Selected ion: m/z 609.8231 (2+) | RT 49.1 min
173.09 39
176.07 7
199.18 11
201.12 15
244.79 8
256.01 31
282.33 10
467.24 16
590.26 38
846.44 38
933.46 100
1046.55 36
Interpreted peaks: 846.44 (y(7)), 933.46 (y(8)), 467.24 (y(8)^2), 1046.55 (y(9)), 173.09 (b(2)), 201.12 (LS internal)
Proposed sequence: TALSGDELKER
Conf.: 0.90
Elemental formula: C50H87N15O20
Monoisotopic mass: 1217.6252 Da
Intensity explained: 70%
Bonds covered: 3 of 10
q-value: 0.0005
Taxon: Pseudomonas aeruginosa
Observed mass: 1217.632 Da

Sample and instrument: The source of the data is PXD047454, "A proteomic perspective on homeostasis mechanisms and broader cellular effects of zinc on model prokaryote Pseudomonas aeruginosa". This sample is of Pseudomonas aeruginosa PAO1 origin. Sample details: material: cells; medium: M9 minimal medium; time: 16 h (mid-log phase). The protease here was trypsin. The instrument in this experiment was Q Exactive.